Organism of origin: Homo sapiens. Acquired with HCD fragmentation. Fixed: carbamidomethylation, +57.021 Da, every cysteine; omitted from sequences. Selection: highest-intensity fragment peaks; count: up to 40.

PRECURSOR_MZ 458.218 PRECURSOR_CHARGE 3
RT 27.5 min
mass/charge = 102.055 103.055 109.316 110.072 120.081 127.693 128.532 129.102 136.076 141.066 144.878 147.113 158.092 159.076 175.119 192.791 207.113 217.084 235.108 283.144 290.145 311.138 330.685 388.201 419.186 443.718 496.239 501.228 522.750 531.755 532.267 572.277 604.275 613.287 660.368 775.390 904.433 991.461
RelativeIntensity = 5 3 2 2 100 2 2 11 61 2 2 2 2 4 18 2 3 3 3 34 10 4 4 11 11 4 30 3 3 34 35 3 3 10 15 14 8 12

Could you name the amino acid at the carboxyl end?
Arginine, symbol R.

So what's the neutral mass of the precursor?
Evaluating 3 × (m/z − 1.00728) gives 1371.632 Da.

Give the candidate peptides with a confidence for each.
FYASEDKLEN(deam)R
Reliability: firm, 99%

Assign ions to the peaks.
120.081 = F immonium, 136.076 = Y immonium, 532.267 = y4+, 283.144 = a2+, 531.755 = y9++, 496.239 = y8++, 175.119 = y1+, 660.368 = y5+, 775.390 = y6+, 991.461 = y8+, 388.201 = y6++, 419.186 = y3+, 290.145 = y2+, 613.287 = y10++, 904.433 = y7+, 102.055 = E immonium, 443.718 = y7-H2O++, 159.076 = int(AS), 311.138 = b2+, 330.685 = y5++, 207.113 = int(YA-CO), 604.275 = y10-H2O++, 235.108 = int(YA), 522.750 = y9-H2O++, 158.092 = y1-NH3+, 141.066 = int(AS-H2O)

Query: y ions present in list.
y1, y2, y3, y4, y5, y6, y7, y8, y9 and y10.

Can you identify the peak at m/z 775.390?
The ion y6+ accounts for m/z 775.390: the last 6 residues (DKLENR), charge 1+.

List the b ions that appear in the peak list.
b2.